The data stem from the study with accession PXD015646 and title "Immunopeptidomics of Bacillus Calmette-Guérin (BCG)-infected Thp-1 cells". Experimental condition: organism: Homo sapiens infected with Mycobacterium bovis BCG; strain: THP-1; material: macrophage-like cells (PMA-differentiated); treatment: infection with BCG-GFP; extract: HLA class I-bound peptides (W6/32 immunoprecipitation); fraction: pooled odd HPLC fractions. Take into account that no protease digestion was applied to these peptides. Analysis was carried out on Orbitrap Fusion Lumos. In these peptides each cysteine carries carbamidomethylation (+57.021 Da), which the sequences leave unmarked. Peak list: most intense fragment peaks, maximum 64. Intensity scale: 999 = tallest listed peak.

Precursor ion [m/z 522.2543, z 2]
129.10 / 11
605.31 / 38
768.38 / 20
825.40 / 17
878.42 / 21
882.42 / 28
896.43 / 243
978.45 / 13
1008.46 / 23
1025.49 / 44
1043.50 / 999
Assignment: GSGGYGSRRF
Confidence in the match: 60%
Close rivals: other - 40%
Measured neutral mass: 1042.494 Da
Peak identities:
129.10 / 11 = none
605.31 / 38 = y5-NH3
768.38 / 20 = y6-NH3
825.40 / 17 = y7-NH3
878.42 / 21 = b9
882.42 / 28 = y8-NH3
896.43 / 243 = none
978.45 / 13 = none
1008.46 / 23 = none
1025.49 / 44 = none
1043.50 / 999 = p